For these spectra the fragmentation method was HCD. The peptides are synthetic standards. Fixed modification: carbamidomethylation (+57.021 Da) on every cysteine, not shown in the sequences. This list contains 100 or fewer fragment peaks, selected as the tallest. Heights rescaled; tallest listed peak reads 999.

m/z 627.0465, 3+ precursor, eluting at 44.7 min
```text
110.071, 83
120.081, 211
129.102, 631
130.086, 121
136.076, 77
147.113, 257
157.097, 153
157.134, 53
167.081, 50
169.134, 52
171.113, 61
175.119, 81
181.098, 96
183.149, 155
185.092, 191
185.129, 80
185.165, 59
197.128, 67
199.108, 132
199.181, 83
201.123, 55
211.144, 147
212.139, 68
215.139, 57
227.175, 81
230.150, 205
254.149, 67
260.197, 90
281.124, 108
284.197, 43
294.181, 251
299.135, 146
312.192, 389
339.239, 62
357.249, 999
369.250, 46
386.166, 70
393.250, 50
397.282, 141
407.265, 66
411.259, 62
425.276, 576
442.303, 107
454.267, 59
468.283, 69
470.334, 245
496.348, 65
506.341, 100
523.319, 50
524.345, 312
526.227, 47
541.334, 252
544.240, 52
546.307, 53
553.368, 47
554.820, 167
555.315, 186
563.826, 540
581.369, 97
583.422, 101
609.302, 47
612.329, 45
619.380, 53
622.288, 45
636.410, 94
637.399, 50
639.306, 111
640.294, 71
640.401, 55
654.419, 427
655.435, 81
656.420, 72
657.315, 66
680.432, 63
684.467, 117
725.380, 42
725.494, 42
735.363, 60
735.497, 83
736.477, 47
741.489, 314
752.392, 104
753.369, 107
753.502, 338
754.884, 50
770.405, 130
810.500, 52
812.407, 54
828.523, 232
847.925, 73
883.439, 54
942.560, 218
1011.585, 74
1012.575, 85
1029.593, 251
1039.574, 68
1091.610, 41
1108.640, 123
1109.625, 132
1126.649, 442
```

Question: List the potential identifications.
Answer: TKPTILVPSNSGTLLPLK [99%]

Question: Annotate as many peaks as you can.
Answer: {"y1": 147.113, "y2": 260.197, "y3": 357.249, "y4": 470.334, "y5": 583.422, "y6": 684.467, "y7": 741.489, "y8": 828.523, "y9": 942.560, "y10": 1029.593, "y11": 1126.649, "y11++": 563.826, "b2": 230.150, "b5": 541.334, "b6": 654.419, "y1-H2O": 129.102, "y1-NH3": 130.086, "y3-H2O": 339.239, "y8-H2O": 810.500, "y10-H2O": 1011.585, "y10-NH3": 1012.575, "y11-H2O": 1108.640, "y11-NH3": 1109.625, "y11-H2O++": 554.820, "y11-NH3++": 555.315, "b2-H2O": 212.139, "b5-H2O": 523.319, "b6-H2O": 636.410, "b6-NH3": 637.399, "PS-CO internal": 157.097, "PS-H2O internal": 167.081, "VP-CO internal": 169.134, "PT-CO internal": 171.113, "PT-H2O internal": 181.098, "LP-CO internal": 183.149, "PS internal": 185.092, "VP internal": 197.128, "PT internal": 199.108, "IL-CO internal": 199.181, "LP internal": 211.144, "TI internal": 215.139, "IL internal": 227.175, "PSN-H2O internal": 281.124, "PTI-H2O internal": 294.181, "PSN internal": 299.135, "PTI internal": 312.192, "PSNS internal": 386.166, "PTIL internal": 425.276, "PTILV internal": 524.345, "PSNSGT internal": 544.240}

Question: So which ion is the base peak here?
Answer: What appears at m/z 357.249 is y3, namely the last 3 residues (PLK), charge 1+.

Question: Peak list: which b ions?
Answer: b2, b5 and b6.

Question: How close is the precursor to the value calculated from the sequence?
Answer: The computed m/z is 627.0469; the error is therefore -0.7 ppm.

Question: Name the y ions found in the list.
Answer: y1, y2, y3, y4, y5, y6, y7, y8, y9, y10 and y11.